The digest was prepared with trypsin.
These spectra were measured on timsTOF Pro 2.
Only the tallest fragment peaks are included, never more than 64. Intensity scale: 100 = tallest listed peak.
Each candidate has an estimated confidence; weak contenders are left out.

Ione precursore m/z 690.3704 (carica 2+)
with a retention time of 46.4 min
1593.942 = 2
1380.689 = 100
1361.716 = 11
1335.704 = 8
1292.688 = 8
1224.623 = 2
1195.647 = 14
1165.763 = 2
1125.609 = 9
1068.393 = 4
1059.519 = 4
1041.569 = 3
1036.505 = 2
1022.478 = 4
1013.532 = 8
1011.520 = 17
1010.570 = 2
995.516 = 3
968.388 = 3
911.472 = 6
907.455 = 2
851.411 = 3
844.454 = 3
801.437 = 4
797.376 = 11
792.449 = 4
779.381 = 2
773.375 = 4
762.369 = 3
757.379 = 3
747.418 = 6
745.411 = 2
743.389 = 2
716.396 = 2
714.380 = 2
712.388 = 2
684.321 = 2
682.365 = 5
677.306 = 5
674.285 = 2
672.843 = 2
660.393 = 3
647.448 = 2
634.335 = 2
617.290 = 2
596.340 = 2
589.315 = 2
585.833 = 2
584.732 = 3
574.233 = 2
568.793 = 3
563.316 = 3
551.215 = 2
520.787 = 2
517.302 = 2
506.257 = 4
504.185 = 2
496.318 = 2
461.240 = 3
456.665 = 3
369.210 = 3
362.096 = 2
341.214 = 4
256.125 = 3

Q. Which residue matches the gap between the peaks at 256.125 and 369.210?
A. A gap of 113.085 fits leucine or isoleucine (L/I), residue mass 113.084.

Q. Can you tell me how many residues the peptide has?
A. Its length is 12 residues.

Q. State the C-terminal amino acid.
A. Arginine, R.

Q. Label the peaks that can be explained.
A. 797.376 y6, 1011.520 y8 +TI, 506.257 y8++, 1195.647 y10 +AL, 1292.688 y11 +P, 256.125 b3 +SPA, 369.210 b4 +L, 712.388 b7 +TIE, 779.381 y6-H2O, 589.315 y10-H2O++, 341.214 a4

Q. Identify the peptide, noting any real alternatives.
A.
  SPALTIENEHIR (99%)